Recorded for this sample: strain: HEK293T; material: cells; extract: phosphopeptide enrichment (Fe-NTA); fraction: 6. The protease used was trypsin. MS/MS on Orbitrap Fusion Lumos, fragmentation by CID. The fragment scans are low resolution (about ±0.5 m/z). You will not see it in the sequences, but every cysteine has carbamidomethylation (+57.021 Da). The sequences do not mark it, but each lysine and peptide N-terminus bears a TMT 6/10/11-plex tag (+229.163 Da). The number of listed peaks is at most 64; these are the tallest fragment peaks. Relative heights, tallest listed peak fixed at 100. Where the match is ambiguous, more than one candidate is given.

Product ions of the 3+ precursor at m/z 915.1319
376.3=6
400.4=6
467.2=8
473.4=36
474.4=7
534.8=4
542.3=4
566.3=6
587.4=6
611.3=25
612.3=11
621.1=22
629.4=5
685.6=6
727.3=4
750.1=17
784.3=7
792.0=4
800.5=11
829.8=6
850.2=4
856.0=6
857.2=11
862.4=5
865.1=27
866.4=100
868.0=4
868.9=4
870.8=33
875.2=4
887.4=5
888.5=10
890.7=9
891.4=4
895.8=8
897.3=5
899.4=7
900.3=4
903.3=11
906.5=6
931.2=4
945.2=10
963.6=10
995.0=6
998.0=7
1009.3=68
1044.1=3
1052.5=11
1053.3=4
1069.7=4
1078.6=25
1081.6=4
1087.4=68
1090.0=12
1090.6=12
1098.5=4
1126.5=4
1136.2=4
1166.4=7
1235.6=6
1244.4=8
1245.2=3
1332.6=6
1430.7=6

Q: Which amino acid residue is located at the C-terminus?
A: K, lysine.

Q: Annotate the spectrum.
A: 376.3 is y1, 473.4 is y2, 727.3 is y4, 587.4 is b1, 534.8 is b6++, 621.1 is b8++, 685.6 is b9++, 750.1 is b10++, 800.5 is b11++, 945.2 is b13++, 1009.3 is b14++, 1052.5 is b15++, 542.3 is y3-H3PO4, 629.4 is y4-H3PO4, 1126.5 is y7-H2O, 866.4 is b4-H2O, 1087.4 is b16-H3PO4++, 865.1 is b12++ or y13-H2O++, 474.4 is y2 isotope

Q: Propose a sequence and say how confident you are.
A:
1. KPLSLAGDEETECQSS[Phospho]PK, probability 0.95

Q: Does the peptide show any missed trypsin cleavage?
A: Zero missed sites.

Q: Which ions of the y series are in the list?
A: y1, y2 and y4.

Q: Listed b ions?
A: b1, b6, b8, b9, b10, b11, b13, b14 and b15.